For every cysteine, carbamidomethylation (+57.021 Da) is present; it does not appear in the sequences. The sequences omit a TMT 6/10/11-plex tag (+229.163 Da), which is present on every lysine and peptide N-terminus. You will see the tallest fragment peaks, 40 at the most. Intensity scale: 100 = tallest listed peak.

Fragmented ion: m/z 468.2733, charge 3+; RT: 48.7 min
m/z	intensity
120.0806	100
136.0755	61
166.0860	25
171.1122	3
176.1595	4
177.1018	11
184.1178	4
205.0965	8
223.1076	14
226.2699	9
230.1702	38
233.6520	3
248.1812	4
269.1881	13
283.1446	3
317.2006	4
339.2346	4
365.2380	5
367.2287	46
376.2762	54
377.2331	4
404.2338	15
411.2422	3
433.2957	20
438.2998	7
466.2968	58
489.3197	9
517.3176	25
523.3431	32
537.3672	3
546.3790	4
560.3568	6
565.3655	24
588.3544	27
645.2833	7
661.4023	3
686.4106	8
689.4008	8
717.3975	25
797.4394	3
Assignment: SSLAEYFK, fairly high, 90%
Mods: only the fixed ones | Molecular formula: C60[13C]8H105N11[15N]2O18 | Mass error: +5.1 ppm | Explained intensity: 59% | Bonds covered: 7 of 7 | From protein: Nuclear RNA export factor 1 (NXF1, Q9UBU9) | Organism: Homo sapiens | Measured neutral mass: 1401.798 Da | Residues whose order the peaks leave open: none
Annotation:
mz,ion
120.0806,Imm-F
136.0755,Imm-Y
230.1702,whole tag
317.2006,b1
376.2762,y1
404.2338,b2
489.3197,a3
517.3176,b3
523.3431,y2
560.3568,a4
588.3544,b4
686.4106,y3
689.4008,a5
717.3975,b5
797.4394,y4-18

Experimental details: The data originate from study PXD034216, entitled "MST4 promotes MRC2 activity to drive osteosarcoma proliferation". Sampled organism(s): Homo sapiens. Cell pellets lysed in SDT buffer, FASP trypsin digestion, TMT 6-plex labelling, high-pH reverse-phase fractionation, nanoLC C18 separation, Orbitrap data-dependent top10 HCD acquisition in positive mode. Sample details: strain: SaOS-2; material: osteosarcoma cells; tmt mix: MST4 overexpression and empty vector control, three replicates each. The proteins had been digested by trypsin. The peptide ions were fragmented by HCD; the mass spectrometer was Orbitrap Fusion.